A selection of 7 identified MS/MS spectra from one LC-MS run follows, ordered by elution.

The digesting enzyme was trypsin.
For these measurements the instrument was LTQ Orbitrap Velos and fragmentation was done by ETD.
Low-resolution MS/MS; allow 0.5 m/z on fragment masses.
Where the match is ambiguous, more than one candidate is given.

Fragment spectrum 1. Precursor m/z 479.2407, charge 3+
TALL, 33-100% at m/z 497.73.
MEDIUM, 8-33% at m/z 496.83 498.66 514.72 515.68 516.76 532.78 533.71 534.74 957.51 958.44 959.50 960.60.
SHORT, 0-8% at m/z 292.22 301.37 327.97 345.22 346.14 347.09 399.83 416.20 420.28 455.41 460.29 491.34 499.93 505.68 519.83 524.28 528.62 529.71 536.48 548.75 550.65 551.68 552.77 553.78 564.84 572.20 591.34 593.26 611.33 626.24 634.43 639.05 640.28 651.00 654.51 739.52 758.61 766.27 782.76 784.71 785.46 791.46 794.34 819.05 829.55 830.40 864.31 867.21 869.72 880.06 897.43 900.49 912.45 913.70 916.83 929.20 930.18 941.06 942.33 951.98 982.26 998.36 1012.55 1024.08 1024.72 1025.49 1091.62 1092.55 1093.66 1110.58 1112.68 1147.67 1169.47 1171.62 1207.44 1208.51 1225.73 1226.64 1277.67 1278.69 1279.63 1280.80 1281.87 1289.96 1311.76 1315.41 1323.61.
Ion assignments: c2 (292.22)
Proposed sequence: HHYSKPPLDDAR (prob. 90%)
Modifications: none
Molecular formula: C63H94N20O19
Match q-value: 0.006

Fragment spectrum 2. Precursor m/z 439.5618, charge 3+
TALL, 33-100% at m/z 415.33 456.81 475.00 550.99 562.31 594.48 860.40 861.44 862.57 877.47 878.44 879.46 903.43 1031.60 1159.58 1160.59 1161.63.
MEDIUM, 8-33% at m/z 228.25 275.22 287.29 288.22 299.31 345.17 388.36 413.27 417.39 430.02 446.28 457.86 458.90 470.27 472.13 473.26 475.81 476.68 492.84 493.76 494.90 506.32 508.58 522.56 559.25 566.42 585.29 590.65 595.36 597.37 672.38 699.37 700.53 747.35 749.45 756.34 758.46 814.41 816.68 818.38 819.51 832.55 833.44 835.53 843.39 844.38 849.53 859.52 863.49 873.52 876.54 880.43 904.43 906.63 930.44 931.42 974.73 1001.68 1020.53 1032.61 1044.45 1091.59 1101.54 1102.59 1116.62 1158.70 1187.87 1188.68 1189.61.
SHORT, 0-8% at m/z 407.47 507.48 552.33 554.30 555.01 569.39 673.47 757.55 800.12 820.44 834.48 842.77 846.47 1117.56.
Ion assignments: z3 (415.33) | z4 (472.13) | z6 (756.34) | z7 (843.39) | z8 (930.44) | z10²⁺ (550.99) | z11²⁺ (594.48) | c3 (275.22) | c4 (388.36) | c6 (562.31) | c7 (699.37) | c8 (846.47) | c9 (903.43) | c10 (1031.60) | c11 (1159.58)
Proposed sequence: LSGLSSHFGQQR (prob. 99%)
Modifications: none
Molecular formula: C56H89N19O18
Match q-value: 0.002

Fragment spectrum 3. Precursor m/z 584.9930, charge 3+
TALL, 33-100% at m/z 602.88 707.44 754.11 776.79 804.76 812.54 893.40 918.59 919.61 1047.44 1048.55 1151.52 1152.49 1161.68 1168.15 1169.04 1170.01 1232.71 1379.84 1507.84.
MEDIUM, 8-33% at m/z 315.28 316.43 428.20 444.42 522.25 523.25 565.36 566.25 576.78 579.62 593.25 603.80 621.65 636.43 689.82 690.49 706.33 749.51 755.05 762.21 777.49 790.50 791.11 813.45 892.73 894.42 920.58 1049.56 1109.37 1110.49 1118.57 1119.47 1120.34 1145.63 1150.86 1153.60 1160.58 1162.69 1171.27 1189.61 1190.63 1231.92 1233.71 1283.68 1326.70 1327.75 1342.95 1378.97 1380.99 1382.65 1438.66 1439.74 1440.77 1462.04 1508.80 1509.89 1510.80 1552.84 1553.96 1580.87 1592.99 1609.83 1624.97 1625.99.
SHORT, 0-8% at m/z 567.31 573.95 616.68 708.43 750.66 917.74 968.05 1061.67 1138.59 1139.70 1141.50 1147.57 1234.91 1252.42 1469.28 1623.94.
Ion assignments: z3 (315.28) | z4 (428.20) | z5 (565.36) | z6 (636.43) | z9 (918.59) | z10 (1047.44) | z11 (1160.58) | z12 (1231.92) | z13 (1378.97) | z13²⁺ (689.82) | z14²⁺ (754.11) | z15²⁺ (804.76) | c6 (707.44) | c8 (893.40) | c10 (1118.57) | c11 (1189.61) | c12 (1326.70) | c13 (1439.74) | c14 (1552.84) | c14²⁺ (776.79) | c15²⁺ (812.54)
Proposed sequence: ETQFALEGKPAHIIAK (prob. 99%)
Modifications: none
Molecular formula: C80H129N21O23
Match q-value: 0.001

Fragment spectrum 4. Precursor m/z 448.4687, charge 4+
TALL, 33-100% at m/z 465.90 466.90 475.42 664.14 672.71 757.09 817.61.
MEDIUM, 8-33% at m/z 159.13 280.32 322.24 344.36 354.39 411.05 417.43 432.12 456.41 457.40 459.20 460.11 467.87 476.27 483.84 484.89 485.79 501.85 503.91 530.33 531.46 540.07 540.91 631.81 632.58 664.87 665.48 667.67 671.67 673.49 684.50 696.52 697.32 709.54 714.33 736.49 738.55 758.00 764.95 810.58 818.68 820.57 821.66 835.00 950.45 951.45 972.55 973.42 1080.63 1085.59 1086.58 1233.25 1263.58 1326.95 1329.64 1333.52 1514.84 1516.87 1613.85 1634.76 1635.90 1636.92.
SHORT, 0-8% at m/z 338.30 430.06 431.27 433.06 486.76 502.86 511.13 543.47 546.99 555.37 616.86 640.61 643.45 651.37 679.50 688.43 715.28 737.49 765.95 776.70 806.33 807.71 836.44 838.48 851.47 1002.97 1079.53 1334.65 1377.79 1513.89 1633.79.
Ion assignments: z1 (159.13) | z2 (322.24) | z3 (459.20) | z6 (820.57) | z7²⁺ (475.42) | z8²⁺ (540.07) | z10²⁺ (631.81) | z12²⁺ (757.09) | c2 (280.32) | c3 (417.43) | c4 (530.33) | c6 (714.33) | c8 (972.55) | c9 (1085.59) | c11 (1333.52) | c11²⁺ (667.67) | c13 (1633.79) | c13²⁺ (817.61)
Proposed sequence: YVHLSPEELM[Oxidation]THYR (prob. 99%)
Modifications: oxidation on M10
Molecular formula: C80H119N21O24S
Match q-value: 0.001

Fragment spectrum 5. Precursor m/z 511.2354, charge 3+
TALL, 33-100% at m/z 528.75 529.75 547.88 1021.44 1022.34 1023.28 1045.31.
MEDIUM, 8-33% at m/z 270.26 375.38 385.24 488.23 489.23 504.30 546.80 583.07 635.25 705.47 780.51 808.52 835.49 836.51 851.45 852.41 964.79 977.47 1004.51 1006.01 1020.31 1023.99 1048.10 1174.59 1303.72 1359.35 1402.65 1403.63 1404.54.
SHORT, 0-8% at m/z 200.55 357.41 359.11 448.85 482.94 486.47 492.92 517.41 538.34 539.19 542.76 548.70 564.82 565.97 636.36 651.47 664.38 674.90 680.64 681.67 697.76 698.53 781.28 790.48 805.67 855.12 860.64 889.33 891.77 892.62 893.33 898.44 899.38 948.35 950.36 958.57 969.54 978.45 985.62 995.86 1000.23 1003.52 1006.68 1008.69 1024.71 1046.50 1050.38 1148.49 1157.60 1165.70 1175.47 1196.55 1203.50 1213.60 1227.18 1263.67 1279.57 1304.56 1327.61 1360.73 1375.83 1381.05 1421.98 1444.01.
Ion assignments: z4 (488.23) | z5 (635.25) | z7 (835.49) | z11 (1263.67) | c2 (270.26) | c3 (385.24) | c8 (898.44) | c9 (1045.31) | c10 (1174.59) | c11 (1303.72) | c12 (1402.65) | y10²⁺ or c5 (583.07)
Proposed sequence: HDDVVDAEFEEVK (prob. 90%)
Modifications: none
Molecular formula: C66H98N16O26
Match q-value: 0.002

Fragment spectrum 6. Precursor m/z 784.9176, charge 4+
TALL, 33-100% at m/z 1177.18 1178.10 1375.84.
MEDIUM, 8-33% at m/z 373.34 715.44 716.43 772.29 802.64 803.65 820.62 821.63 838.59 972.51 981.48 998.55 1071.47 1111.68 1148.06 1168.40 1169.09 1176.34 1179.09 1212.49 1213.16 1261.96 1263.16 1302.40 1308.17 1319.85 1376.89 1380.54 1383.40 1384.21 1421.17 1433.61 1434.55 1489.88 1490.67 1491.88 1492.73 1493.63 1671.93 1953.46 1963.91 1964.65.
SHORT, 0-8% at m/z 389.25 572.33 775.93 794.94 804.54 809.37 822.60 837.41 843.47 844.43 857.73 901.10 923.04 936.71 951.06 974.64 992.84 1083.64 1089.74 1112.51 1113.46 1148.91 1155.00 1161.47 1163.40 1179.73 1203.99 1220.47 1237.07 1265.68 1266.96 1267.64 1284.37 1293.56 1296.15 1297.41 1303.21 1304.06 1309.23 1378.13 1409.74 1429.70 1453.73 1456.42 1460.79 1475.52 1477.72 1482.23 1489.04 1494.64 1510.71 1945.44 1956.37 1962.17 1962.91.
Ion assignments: z3 (373.34) | z5 (572.33) | z7 (772.29) | z22²⁺ (1148.06) | z24²⁺ (1212.49) | c7 (715.44) | c9 (843.47) | c10 (972.51) | c22²⁺ (1071.47) | c29²⁺ (1433.61) | c28²⁺ or y27²⁺ (1383.40) | y14 or c30²⁺ (1490.67)
Proposed sequence: SGQVKPTAGEHAIDAALHAGVLQPAEAQTLR (prob. 99%)
Modifications: none
Molecular formula: C135H222N42O44
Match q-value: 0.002

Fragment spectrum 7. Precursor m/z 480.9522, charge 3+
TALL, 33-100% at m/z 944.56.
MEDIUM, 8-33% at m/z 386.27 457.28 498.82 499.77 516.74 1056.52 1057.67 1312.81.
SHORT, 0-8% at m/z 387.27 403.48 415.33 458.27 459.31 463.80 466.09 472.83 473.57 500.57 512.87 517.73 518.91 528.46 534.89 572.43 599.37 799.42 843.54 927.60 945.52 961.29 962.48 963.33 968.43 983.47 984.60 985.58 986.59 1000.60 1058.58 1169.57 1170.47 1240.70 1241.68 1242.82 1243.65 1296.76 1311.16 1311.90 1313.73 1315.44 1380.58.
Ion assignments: z4 (386.27) | z5 (457.28) | z7 (599.37) | c4 (459.31) | c8 (843.54) | c10 (985.58) | c11 (1056.52)
Proposed sequence: SLLQLAAEAAALAAK (prob. 99%)
Modifications: none
Molecular formula: C64H113N17O20
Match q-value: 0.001